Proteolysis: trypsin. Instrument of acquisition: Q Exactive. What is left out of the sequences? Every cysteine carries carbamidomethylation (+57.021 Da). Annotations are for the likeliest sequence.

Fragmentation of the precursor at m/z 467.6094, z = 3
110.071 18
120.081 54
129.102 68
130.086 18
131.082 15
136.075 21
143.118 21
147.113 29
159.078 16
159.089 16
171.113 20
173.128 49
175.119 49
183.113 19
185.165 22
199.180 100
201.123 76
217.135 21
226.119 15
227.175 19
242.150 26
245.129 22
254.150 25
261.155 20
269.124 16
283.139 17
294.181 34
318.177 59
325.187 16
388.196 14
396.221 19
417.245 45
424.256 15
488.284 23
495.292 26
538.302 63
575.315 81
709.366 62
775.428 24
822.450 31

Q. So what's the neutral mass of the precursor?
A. Evaluating 3 × (m/z − 1.00728) gives 1399.806 Da.

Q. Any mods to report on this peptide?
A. No.

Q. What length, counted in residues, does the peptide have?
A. Length: 15 residues.

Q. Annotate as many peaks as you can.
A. 147.113 y1+; 261.155 y2+; 131.082 y2++; 318.177 y3+; 417.245 y4+; 488.284 y5+; 575.315 y6+; 775.428 y8+; 242.150 b3+; 129.102 y1-H2O+; 130.086 y1-NH3+; 396.221 b5-H2O+; 495.292 b6-H2O+

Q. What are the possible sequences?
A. AGLATVLSISAVGNK
Certainty: 99%
Runners-up: none

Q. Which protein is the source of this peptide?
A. methionine--tRNA ligase (NCU07451, Q7SF04), residues 486 to 500.

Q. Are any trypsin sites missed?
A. No missed cleavages.

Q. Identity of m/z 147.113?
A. Ion: y1+. m/z: 147.113. Corresponds to the last residue (K), charge 1+.